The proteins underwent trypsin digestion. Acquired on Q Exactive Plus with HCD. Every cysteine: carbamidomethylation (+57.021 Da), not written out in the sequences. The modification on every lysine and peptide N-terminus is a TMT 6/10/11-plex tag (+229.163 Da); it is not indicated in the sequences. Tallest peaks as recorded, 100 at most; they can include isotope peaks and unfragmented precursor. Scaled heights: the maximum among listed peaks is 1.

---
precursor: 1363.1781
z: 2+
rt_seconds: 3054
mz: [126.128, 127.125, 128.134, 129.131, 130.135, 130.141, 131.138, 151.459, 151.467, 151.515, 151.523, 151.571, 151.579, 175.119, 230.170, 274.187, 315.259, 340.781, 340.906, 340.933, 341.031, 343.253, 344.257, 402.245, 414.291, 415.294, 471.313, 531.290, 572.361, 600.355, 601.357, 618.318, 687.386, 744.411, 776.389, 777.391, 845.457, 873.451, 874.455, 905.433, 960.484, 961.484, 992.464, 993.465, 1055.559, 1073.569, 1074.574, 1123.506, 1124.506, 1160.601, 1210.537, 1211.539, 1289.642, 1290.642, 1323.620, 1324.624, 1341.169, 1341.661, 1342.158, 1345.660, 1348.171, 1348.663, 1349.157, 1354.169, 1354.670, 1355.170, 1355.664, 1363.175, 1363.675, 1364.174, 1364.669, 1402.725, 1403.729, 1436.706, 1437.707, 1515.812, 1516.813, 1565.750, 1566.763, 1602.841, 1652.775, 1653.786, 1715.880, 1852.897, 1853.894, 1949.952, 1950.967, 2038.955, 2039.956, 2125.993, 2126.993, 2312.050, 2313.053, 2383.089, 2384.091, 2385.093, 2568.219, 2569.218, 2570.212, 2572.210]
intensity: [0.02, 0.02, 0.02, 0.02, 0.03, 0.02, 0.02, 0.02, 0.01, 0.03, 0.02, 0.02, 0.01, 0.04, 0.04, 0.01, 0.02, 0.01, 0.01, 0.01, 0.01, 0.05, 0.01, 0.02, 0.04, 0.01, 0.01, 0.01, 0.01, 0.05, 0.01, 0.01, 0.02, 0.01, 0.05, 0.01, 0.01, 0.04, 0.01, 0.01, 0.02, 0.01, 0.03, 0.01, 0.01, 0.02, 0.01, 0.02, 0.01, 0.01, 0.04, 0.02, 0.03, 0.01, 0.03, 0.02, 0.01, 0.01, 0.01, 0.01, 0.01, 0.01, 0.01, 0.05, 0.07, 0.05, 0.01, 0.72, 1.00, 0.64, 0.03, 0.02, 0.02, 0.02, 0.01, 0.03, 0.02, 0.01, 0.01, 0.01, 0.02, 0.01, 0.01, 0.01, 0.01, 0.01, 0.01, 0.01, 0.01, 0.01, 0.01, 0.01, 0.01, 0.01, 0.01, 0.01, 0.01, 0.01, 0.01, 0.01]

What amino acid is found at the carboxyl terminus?
R = arginine.

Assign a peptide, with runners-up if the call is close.
LAGESGESLSEILSMSEGTSEQVR (prob. 0.99)

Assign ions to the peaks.
126.128 (reporter), 127.125 (reporter), 128.134 (reporter), 129.131 (reporter), 130.135 (reporter), 130.141 (reporter), 131.138 (reporter), 175.119 (y1), 230.170 (tag ion), 274.187 (y2), 315.259 (a1), 343.253 (b1), 344.257 (b1 isotope), 402.245 (y3), 414.291 (b2), 415.294 (b2 isotope), 471.313 (b3), 531.290 (y4), 572.361 (a4), 600.355 (b4), 601.357 (b4 isotope), 618.318 (y5), 687.386 (b5), 744.411 (b6), 776.389 (y7), 777.391 (y7 isotope), 845.457 (a7), 873.451 (b7), 874.455 (b7 isotope), 905.433 (y8), 960.484 (b8), 961.484 (b8 isotope), 992.464 (y9), 993.465 (y9 isotope), 1055.559 (b9-H2O), 1073.569 (b9), 1074.574 (b9 isotope), 1123.506 (y10), 1124.506 (y10 isotope), 1160.601 (b10), 1210.537 (y11), 1211.539 (y11 isotope), 1289.642 (b11), 1290.642 (b11 isotope), 1323.620 (y12), 1324.624 (y12 isotope), 1354.169 (prec-H2O 2+), 1354.670 (prec-H2O 2+ isotope), 1355.170 (prec-H2O 2+ 2nd isotope), 1355.664 (prec-H2O 2+ 3rd isotope), 1363.175 (prec 2+), 1363.675 (prec 2+ isotope), 1364.174 (prec 2+ 2nd isotope), 1364.669 (prec 2+ 3rd isotope), 1402.725 (b12), 1403.729 (b12 isotope), 1436.706 (y13), 1437.707 (y13 isotope), 1515.812 (b13), 1516.813 (b13 isotope), 1565.750 (y14), 1566.763 (y14 isotope), 1602.841 (b14), 1652.775 (y15), 1653.786 (y15 isotope), 1715.880 (b15-H2O), 1852.897 (y17), 1853.894 (y17 isotope), 1949.952 (b17), 1950.967 (b17 isotope), 2038.955 (y19), 2039.956 (y19 isotope), 2125.993 (y20), 2126.993 (y20 isotope), 2312.050 (y22), 2313.053 (y22 isotope), 2383.089 (y23), 2384.091 (y23 isotope), 2385.093 (y23 2nd isotope)

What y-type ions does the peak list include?
y1, y2, y3, y4, y5, y7, y8, y9, y10, y11, y12, y13, y14, y15, y17, y19, y20, y22 and y23.